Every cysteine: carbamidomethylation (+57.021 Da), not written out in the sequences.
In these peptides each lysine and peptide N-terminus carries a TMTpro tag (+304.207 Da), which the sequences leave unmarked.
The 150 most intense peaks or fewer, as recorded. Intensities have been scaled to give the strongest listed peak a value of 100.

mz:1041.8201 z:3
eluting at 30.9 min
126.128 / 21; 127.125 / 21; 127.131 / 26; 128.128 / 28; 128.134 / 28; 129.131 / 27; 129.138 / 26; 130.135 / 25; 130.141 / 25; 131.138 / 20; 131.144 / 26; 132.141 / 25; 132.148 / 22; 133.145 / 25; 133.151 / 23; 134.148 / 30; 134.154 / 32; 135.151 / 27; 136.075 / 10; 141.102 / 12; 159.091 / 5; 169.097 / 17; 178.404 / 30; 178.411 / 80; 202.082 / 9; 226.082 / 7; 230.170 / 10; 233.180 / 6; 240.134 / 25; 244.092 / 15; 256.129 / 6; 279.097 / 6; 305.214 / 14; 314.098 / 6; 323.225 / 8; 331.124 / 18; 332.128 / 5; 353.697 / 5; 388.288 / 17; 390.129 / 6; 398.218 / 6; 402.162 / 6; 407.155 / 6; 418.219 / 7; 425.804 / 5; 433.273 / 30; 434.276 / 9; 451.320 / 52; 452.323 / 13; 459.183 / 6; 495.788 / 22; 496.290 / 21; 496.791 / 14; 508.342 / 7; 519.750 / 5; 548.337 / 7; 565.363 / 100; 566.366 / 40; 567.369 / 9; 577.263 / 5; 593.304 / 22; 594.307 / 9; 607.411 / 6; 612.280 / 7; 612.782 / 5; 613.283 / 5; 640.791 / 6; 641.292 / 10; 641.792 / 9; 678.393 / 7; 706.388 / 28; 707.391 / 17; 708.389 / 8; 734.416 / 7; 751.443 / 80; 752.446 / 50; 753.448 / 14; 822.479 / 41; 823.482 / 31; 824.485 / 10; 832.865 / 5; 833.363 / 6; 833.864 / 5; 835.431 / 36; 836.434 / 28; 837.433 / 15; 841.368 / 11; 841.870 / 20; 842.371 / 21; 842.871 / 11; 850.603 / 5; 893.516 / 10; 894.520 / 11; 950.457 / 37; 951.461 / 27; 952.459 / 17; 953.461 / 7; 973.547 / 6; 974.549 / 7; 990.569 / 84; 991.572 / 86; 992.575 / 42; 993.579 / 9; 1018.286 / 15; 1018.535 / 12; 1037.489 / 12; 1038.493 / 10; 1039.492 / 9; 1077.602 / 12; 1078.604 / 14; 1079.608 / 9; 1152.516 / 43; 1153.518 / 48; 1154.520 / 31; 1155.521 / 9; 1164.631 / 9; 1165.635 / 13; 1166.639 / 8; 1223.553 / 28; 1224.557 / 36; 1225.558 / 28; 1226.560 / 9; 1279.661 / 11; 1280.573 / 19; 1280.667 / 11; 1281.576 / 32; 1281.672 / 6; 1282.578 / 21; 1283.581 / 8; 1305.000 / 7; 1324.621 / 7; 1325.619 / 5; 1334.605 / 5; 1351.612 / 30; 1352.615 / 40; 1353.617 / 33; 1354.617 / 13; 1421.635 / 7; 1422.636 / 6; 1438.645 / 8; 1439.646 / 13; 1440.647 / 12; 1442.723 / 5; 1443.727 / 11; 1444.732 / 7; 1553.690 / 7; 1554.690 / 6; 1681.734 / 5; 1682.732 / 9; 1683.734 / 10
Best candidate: QCLEDSDAGASNEYDSSPAAWNK, probability 0.99
Molecular formula: C119[13C]14H201N31[15N]4O49S; Theoretical neutral mass: 3122.4384 Da; Share of listed intensity explained: 81%; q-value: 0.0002; From protein: ATP-dependent DNA helicase Q1 (RECQL, P46063); Position in protein: 48-70; Organism: Homo sapiens; Neutral mass: 3122.438 Da; Stretches of unproven order: N12-E13
Peak assignments: 565.36 y2 | 991.57 y6 13C | 990.57 y6 | 751.44 y3 | 451.32 y1 | 752.45 y3 13C | 1153.52 b7 13C | 1152.52 b7 | 992.58 y6 13C2 | 822.48 y4 | 566.37 y2 13C | 1352.62 b10 13C | 950.46 b5 | 1224.56 b8 13C | 835.43 b4 | 1353.62 b10 13C2 | 134.15 reporter | 1154.52 b7 13C2 | 823.48 y4 13C | 134.15 reporter | 1351.61 b10 | 433.27 b1 | 1225.56 b8 13C2 | 1223.55 b8 | 128.13 reporter | 706.39 b3 | 836.43 b4 13C | 128.13 reporter | 951.46 b5 13C | 129.13 reporter | 135.15 reporter | 129.14 reporter | 131.14 reporter | 127.13 reporter | 133.15 reporter | 130.14 reporter | 130.14 reporter | 240.13 internal PAA | 132.14 reporter | 133.15 reporter | 132.15 reporter | 495.79 y6++ | 593.30 b2 | 496.29 y6++ 13C | 126.13 reporter | 127.13 reporter | 131.14 reporter | 1280.57 b9 | 331.12 internal SNE | 169.10 internal PA | 707.39 b3 13C | 952.46 b5 13C2 | 244.09 internal NE | 837.43 b4 13C2 | 753.45 y3 13C2 | 305.21 whole tag | 1078.60 y7 13C | 496.79 y6++ 13C2 | 1439.65 b11 13C | 1354.62 b10 13C3 | 452.32 y1 13C | 1077.60 y7 | 141.10 internal PA-CO | 1440.65 b11 13C2 | 1037.49 b6 | 1280.67 y9 13C | 1279.66 y9 | 894.52 y5 13C | 893.52 y5 | 824.49 y4 13C2 | 1683.73 b13 13C2 | 136.08 immonium Y | 1038.49 b6 13C | 1226.56 b8 13C3 | 1682.73 b13 13C | 594.31 b2 13C | 567.37 y2 13C2 | 434.28 b1 13C | 1164.63 y8 | 1079.61 y7 13C2 | 1155.52 b7 13C3 | 993.58 y6 13C3 | 1039.49 b6 13C2 | 202.08 internal SN | 1438.65 b11 | 708.39 b3 13C2 | 974.55 y6-NH3 13C | 678.39 a3 | 548.34 y2-NH3 | 226.08 internal NE-H2O | 734.42 y3-NH3 | 953.46 b5 13C3 | 973.55 y6-NH3 | 279.10 internal YD | 256.13 internal SPA | 402.16 internal ASNE | 407.16 internal NEY | 1281.67 y9 13C2 | 1442.72 y10 | 159.09 immonium W | 332.13 internal SNE 13C | 1681.73 b13

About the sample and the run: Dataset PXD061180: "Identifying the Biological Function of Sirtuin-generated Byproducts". Sample species: Homo sapiens. enzyme=trypsin. The mass spectrometer used was Orbitrap Fusion Lumos, with HCD as the fragmentation method.